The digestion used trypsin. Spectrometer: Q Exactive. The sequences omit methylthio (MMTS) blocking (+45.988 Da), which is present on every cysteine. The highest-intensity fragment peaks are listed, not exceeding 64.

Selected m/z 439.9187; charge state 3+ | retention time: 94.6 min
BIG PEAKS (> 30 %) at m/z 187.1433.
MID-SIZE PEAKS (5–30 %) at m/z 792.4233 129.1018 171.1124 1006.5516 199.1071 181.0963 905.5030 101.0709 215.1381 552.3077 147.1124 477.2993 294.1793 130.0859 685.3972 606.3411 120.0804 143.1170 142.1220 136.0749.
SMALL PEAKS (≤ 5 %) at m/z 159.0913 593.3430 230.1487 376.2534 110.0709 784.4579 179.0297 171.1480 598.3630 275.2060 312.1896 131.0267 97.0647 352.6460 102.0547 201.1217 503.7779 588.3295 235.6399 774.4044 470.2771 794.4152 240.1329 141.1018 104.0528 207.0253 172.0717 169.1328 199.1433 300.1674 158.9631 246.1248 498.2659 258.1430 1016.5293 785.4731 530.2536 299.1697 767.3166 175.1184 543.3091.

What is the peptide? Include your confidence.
{"TIPTLWETTKK": "99%"}

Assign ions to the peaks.
187.1433 a2
792.4233 y6
129.1018 y1-H2O
171.1124 internal-PT-CO
1006.5516 y8
199.1071 internal-PT
181.0963 internal-PT-H2O
905.5030 y7
215.1381 b2
552.3077 y9^2+
147.1124 y1
477.2993 y4
294.1793 b3-H2O
130.0859 y1-NH3
606.3411 y5
159.0913 Imm-W
230.1487 y4-H2O^2+
376.2534 y3
275.2060 y2
312.1896 b3
102.0547 Imm-E
503.7779 y8^2+
588.3295 y5-H2O
774.4044 y6-H2O
300.1674 internal-LW
498.2659 internal-PTLW
530.2536 internal-TLWE

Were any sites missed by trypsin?
1, namely after K10.

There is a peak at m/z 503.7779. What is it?
That peak, m/z 503.7779, is y8^2+: the last 8 residues (TLWETTKK), charge 2+.

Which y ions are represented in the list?
y1, y2, y3, y4, y5, y6, y7, y8 and y9.